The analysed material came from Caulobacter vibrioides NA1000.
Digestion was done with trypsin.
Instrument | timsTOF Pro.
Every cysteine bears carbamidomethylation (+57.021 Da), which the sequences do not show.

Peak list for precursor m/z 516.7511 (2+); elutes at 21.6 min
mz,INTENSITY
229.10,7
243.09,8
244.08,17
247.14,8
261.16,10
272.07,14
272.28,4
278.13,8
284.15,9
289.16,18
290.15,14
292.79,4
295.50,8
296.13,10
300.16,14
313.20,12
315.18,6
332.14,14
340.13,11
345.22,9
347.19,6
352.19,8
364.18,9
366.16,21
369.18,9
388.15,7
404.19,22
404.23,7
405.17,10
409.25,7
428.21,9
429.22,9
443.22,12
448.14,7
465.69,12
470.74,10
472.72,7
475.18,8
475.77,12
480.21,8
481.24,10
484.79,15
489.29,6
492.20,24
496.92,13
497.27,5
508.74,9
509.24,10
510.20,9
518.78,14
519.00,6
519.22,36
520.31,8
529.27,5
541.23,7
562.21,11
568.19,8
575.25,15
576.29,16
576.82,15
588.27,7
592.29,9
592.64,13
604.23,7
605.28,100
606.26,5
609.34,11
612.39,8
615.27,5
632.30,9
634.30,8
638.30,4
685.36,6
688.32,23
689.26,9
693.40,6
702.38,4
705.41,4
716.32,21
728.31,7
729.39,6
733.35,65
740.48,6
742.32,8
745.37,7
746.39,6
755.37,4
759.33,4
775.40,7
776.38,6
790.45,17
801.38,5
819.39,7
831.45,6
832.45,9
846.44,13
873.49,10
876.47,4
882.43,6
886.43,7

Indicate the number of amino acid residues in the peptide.
9 residues in total.

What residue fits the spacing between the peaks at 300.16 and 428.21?
Gap 128.05: glutamine (Q), residue mass 128.06.

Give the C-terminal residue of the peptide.
The residue is arginine (R).

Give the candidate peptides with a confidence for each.
1) GEIQISDDR (near certain, 99%)

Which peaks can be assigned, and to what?
y_2 290.15; b_3 300.16; y_3-NH3 388.15; y_3 405.17; b_4 428.21; y_4-NH3 475.18; y_4 492.20; y_5-NH3 588.27; y_5 605.28; y_6-NH3 716.32; y_6 733.35; y_7 846.44

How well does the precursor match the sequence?
The error is -0.7 ppm, given a calculated m/z of 516.7515.

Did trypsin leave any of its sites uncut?
No site was missed.